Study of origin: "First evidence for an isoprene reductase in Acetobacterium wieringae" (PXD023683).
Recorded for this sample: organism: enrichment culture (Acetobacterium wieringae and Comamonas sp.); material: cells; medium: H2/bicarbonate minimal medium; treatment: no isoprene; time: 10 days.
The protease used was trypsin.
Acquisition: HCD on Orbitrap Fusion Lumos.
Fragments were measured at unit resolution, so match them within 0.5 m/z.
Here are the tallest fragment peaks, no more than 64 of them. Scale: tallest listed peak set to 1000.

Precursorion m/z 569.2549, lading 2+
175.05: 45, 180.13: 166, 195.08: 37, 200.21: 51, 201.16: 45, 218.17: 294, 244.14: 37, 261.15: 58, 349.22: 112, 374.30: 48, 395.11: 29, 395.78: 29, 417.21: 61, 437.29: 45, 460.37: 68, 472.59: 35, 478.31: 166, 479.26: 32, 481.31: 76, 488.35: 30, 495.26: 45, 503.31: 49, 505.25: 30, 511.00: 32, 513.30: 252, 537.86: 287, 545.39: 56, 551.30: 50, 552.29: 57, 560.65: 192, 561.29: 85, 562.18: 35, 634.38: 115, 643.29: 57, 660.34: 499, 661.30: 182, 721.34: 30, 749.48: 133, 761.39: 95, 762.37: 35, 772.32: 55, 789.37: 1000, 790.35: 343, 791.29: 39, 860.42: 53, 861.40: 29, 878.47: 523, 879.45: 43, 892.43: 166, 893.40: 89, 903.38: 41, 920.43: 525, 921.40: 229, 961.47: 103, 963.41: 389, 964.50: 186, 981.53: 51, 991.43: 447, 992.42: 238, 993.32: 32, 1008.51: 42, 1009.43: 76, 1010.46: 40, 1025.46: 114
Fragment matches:
- y2 +AK, 218.17
- y3 +M, 349.22
- y4 +E, 478.31
- y7 +AGD, 721.34
- y9 +ME, 981.53
- b3 +RME, 417.21
- b4 +A, 488.35
- b5 +G, 545.39
- b6 +D, 660.34
- b7 +E, 789.37
- b8 +M, 920.43
- b9 +A, 991.43
- y2-H2O, 200.21
- b6-NH3, 643.29
- b7-NH3, 772.32
- b8-NH3, 903.38
- a7, 761.39
- a8, 892.43
- a9 or y9-H2O, 963.41
- y4 13C, 479.26
- b6 13C, 661.30
- b7 13C, 790.35
- b8 13C, 921.40
- b9 13C, 992.42
Call: RMEAGDEMAK
Chance of being right: 99%
Chemical formula: C44H76N14O17S2; Calculated mass: 1136.4954 Da; Precursor mass error: -0.2 ppm; Share of listed intensity explained: 60%; Backbone bonds with an ion: 8 of 9; Neutral mass: 1136.495 Da; Order taken from the database: M2-E3